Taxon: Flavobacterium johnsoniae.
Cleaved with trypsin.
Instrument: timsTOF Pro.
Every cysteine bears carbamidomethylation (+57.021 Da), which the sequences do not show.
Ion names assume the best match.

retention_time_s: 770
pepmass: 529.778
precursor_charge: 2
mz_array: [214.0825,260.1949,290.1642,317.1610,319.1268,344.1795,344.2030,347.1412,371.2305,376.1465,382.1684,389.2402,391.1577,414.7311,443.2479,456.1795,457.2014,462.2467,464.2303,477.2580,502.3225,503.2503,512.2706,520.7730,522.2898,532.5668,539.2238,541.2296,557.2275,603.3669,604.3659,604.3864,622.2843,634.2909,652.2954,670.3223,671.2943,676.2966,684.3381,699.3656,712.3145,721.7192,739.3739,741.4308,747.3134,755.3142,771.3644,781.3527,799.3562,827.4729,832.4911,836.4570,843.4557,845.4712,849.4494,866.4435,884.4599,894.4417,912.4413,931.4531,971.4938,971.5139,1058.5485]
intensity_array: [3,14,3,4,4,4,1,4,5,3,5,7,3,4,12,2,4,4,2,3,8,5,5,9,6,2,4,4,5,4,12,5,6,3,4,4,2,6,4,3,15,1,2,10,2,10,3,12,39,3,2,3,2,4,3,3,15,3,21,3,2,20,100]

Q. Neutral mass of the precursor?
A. In daltons, 1057.541, from (m/z − 1.00728) × 2.

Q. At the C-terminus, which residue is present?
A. Lysine, written K.

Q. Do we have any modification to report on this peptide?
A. None.

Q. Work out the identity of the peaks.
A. y2 (260.1949); y3 (389.2402); y4 (502.3225); y5 (603.3669); y7 (827.4729); y9 (971.5139); b4 (319.1268); b5 (456.1795); b6 (557.2275); b7 (670.3223); b8 (799.3562); b9 (912.4413); y3-H2O (371.2305); y9-H2O++ (477.2580); b3-H2O (214.0825); b6-H2O (539.2238); b7-H2O (652.2954); b8-H2O (781.3527); b9-H2O (894.4417); a8 (771.3644); precursor-H2O++ (520.7730); precursor (1058.5485); int. TIE (344.1795)

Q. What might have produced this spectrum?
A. SSGSHTIEIK
Assignment confidence: 99%